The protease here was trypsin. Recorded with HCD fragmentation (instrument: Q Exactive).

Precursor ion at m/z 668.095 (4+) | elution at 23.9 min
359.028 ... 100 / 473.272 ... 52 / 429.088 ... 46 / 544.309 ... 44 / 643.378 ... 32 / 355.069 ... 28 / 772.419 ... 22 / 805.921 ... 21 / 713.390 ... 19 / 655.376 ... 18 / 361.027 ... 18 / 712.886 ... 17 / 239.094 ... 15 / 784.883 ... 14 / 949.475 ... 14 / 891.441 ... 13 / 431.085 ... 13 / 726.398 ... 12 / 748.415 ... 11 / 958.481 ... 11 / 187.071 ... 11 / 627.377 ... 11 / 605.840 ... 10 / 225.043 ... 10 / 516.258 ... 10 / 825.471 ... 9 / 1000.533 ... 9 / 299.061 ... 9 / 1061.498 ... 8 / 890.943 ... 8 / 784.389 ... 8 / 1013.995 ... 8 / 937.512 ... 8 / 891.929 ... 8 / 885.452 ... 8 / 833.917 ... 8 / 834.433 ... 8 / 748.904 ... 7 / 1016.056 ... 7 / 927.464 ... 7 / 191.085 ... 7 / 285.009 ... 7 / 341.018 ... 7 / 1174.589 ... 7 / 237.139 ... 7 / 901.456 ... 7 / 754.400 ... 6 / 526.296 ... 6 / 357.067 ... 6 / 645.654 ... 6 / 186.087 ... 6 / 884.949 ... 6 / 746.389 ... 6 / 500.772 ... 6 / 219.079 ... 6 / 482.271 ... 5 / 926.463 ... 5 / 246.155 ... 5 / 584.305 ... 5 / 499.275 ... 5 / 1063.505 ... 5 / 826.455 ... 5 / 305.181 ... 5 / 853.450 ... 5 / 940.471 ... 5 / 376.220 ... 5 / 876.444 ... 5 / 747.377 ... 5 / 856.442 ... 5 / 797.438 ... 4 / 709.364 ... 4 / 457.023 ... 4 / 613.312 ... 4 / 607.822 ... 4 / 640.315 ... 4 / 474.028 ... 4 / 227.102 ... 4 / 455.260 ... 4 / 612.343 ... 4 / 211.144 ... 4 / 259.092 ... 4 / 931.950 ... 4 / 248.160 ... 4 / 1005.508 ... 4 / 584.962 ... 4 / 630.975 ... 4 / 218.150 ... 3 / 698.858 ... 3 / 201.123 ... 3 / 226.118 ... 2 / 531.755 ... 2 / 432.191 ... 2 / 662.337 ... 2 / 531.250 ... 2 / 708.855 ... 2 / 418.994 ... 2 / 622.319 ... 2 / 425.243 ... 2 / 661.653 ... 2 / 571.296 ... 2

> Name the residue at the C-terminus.
Lysine [K].

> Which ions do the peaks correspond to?
248.16 = y2 +TK, 305.18 = y3 +G, 376.22 = y4 +A, 473.27 = y5 +P, 237.14 = y5²⁺, 544.31 = y6 +A, 643.38 = y7 +V, 772.42 = y8 +E, 901.46 = y9 +E, 958.48 = y10 +G, 499.28 = b4, 627.38 = b5 +K, 1000.53 = b8 +PEF, 500.77 = b8²⁺, 605.84 = b10²⁺ +PL, 655.38 = b11²⁺ +V, 712.89 = b12²⁺ +D, 805.92 = b14²⁺ +AD, 856.44 = b15²⁺ +T, 571.30 = b15³⁺, 884.95 = b16²⁺ +G, 949.48 = b17²⁺ +E, 1014.00 = b18²⁺ +E, 709.36 = b19³⁺ +V, 455.26 = y5-H2O, 526.30 = y6-H2O, 754.40 = y8-H2O, 940.47 = y10-H2O, 876.44 = b16-NH3²⁺, 1174.59 = b22-NH3²⁺, 226.12 = PAG internal, 584.31 = PEFPL internal, 713.39 = b12²⁺+i, 885.45 = b16²⁺+i

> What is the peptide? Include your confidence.
WRGVKPEFPLVDADTGEEVAPAGTK, high, 99%

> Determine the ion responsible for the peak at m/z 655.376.
What appears at m/z 655.376 is b11²⁺, namely the first 11 residues (WRGVKPEFPLV), charge 2+.